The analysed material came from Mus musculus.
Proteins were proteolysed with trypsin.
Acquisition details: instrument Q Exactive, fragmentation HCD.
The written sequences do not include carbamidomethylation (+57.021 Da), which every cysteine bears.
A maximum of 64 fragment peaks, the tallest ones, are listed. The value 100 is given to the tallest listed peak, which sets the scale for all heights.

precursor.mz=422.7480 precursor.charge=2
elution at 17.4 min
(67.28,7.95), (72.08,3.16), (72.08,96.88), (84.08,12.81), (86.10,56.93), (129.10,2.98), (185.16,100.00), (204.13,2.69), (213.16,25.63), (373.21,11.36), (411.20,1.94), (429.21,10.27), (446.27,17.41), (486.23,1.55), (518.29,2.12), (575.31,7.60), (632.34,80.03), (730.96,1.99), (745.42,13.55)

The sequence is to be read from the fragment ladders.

Precursor m/z 422.7480, charge 2+, neutral mass 843.481 Da.

y series, C-terminal end first, starting from the mass of water plus a proton (19.018):
y2 204.13: +185.11 = a gap that could be G + K
y? 446.27: +242.14 = a gap that could be E + L/I, or K + N
y? 575.31: +129.04 = E
y? 632.34: +57.03 = G
y? 745.42: +113.08 = L/I
Whole peptide (MH+) minus the last y ion: 99.07 = V

Together the steps give VLGE[242.14 Da][185.11 Da], with each open stretch written as its mass. L = Leu or Ile.

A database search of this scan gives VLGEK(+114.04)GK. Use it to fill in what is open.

K(+114.04) accounts for the 242.14 gap (calc. 242.138).
GK accounts for the 185.11 gap (calc. 185.116).
Total: 843.481 Da calculated, 843.481 Da from the precursor.

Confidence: near certain, 98%
Ions assigned:
m/z 204.13: y2
m/z 446.27: y3
m/z 575.31: y4
m/z 632.34: y5
m/z 745.42: y6
m/z 373.21: y6^2
m/z 213.16: b2
m/z 129.10: y1-H2O
m/z 185.16: a2
m/z 411.20: GEK(+114.04)-H2O internal
m/z 429.21: GEK(+114.04) internal
m/z 486.23: GEK(+114.04)G internal
m/z 72.08: imm(V)
m/z 84.08: imm(K-NH3)
m/z 86.10: imm(L/I)